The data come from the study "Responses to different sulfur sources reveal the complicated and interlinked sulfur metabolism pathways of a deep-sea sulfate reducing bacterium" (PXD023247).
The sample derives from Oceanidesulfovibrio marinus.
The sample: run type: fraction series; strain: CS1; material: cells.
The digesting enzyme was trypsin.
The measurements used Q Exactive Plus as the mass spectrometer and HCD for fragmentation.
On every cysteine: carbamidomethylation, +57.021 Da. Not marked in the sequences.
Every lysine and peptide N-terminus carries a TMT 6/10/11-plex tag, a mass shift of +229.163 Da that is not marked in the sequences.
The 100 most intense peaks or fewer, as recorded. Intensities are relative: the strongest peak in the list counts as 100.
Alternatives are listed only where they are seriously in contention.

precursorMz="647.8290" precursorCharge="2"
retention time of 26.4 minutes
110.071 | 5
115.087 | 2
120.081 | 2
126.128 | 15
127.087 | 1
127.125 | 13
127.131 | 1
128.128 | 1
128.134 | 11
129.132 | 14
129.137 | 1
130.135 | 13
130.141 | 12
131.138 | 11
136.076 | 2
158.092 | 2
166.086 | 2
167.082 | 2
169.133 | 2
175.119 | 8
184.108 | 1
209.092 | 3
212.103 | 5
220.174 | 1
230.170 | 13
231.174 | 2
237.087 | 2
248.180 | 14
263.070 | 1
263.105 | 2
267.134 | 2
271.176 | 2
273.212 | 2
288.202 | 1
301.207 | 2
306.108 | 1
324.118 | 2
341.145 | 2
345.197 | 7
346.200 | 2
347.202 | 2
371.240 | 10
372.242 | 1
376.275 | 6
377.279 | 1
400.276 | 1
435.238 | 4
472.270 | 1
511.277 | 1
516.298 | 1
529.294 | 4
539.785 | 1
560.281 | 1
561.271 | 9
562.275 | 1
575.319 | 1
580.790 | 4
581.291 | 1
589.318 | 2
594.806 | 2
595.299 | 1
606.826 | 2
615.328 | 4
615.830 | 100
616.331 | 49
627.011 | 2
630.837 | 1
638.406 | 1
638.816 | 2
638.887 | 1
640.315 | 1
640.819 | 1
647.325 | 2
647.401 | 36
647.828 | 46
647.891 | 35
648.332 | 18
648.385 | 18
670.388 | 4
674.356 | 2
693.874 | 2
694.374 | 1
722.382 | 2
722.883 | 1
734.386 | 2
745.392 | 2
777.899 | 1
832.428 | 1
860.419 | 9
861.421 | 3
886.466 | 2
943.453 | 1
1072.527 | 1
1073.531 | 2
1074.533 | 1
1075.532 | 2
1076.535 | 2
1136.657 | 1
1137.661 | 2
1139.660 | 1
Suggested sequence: DTDLADM(ox)LR
Confidence: very strong
Chemical formula: C50[13C]4H92N13[15N]O20S
Precursor mass error: -0.2 ppm
Backbone bonds with an ion: 7 of 8
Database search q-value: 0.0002
Precursor neutral mass: 1293.643 Da
Order taken from the database: T2-D3
Assignments: reporter ion at 126.128 | reporter ion at 127.125 | reporter ion at 127.131 | reporter ion at 128.128 | reporter ion at 128.134 | reporter ion at 129.132 | reporter ion at 129.137 | reporter ion at 130.135 | reporter ion at 130.141 | reporter ion at 131.138 | y1-NH3 at 158.092 | y1 at 175.119 | whole tag at 230.170 | whole tag M+1 at 231.174 | y2-NH3 at 271.176 | y2 at 288.202 | b1 at 345.197 | b1 M+1 at 346.200 | y3-CH4SO at 371.240 | y3-CH4SO M+1 at 372.242 | y3 at 435.238 | b3 at 561.271 | b3 M+1 at 562.275 | parent-CH4SO^2+ at 615.830 | parent-CH4SO^2+ M+1 at 616.331 | parent^2+ at 647.828 | parent^2+ M+1 at 648.332 | y6-CH4SO at 670.388 | b4 at 674.356 | y6 at 734.386 | b5 at 745.392 | a6 at 832.428 | b6 at 860.419 | b6 M+1 at 861.421 | y8-CH4SO at 886.466 | b7-CH4SO at 943.453